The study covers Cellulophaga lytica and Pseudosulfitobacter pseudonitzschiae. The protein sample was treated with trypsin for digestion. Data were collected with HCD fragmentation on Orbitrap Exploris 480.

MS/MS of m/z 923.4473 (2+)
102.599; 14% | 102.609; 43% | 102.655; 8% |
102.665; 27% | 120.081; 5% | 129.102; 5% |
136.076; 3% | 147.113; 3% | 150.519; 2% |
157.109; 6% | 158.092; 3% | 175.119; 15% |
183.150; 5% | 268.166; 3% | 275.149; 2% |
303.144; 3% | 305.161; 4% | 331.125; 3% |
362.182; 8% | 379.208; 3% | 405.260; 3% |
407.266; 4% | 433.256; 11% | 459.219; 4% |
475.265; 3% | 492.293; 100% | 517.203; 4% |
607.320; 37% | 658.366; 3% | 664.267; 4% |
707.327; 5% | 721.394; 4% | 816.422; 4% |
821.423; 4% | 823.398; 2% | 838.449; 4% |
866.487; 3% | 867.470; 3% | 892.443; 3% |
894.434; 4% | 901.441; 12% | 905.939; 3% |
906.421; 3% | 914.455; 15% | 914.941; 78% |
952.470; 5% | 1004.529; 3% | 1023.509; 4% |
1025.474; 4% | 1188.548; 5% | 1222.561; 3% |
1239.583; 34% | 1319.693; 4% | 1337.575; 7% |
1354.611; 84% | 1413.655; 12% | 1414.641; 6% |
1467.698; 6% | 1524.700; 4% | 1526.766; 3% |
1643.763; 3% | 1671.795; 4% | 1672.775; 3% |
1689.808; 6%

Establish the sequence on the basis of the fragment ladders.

Charge 2+ and m/z 923.4473 put the neutral mass of the precursor at 1844.880 Da.

The y series goes from the C-terminus, and its starting value is water plus a proton (19.018):
y1 175.119: +156.101 = R
y3 379.208: +204.089 = maybe F + G; order not shown
y4 492.293: +113.085 = L/I
y5 607.320: +115.027 = D
y7 823.398: +216.078 = maybe C + L/I, or D + T, or E + S; order not shown
y8 894.434: +71.036 = A
y9 1025.474: +131.040 = M
y10 1188.548: +163.074 = Y
y12 1413.655: +225.107 = maybe P + Q; order not shown
y14 1689.808: +276.153 = maybe L/I + Y; order not shown
Spacing between the final y ion and MH+: 156.08 = R

b series, read from the N-terminus, starting from a proton (1.007):
b(n) 433.256: +432.249 = a gap, left open
b(n) 658.366: +225.110 = maybe P + Q; order not shown
b(n) 821.423: +163.057 = Y
b(n) 952.470: +131.047 = M
b(n) 1023.509: +71.039 = A
b(n) 1239.583: +216.074 = maybe C + L/I, or D + T, or E + S; order not shown
b(n) 1354.611: +115.028 = D
b(n) 1467.698: +113.087 = L/I
b(n) 1524.700: +57.002 = G
Going from the last b ion to the whole peptide (MH+ minus water): 303.18 = maybe F + R; order not shown

The complement of y 175.119 lies 147.08 from b 1524.700: F

That gives R<276.153><225.110>YMA<216.074>DLGFR; these steps do not settle the rest. Each L may be isoleucine.

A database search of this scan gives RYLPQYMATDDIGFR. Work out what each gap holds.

Gap 276.153 -> YL (276.147)
Gap 225.110 -> PQ (225.111)
Gap 216.074 -> TD (216.075)
The whole peptide comes to 1844.888 Da, against 1844.880 measured.

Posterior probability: 0.90
Peak labels:
| m/z | ion |
|---|---|
| 120.081 | Imm-F |
| 136.076 | Imm-Y |
| 157.109 | y1-H2O+ |
| 158.092 | y1-NH3+ |
| 175.119 | y1+ |
| 303.144 | b2-NH3+ |
| 305.161 | y2-NH3+ |
| 362.182 | y3-NH3+ |
| 379.208 | y3+ |
| 405.260 | a3+ |
| 433.256 | b3+ |
| 475.265 | y4-NH3+ |
| 492.293 | y4+ |
| 607.320 | y5+ |
| 658.366 | b5+ |
| 707.327 | y12++ |
| 821.423 | b6+ |
| 823.398 | y7+ |
| 894.434 | y8+ |
| 914.455 | prec-H2O++ |
| 914.941 | prec-NH3++ |
| 952.470 | b7+ |
| 1023.509 | b8+ |
| 1025.474 | y9+ |
| 1188.548 | y10+ |
| 1222.561 | b10-NH3+ |
| 1239.583 | b10+ |
| 1337.575 | b11-NH3+ |
| 1354.611 | b11+ |
| 1413.655 | y12+ |
| 1467.698 | b12+ |
| 1524.700 | b13+ |
| 1671.795 | b14+ |
| 1672.775 | y14-NH3+ |
| 1689.808 | y14+ |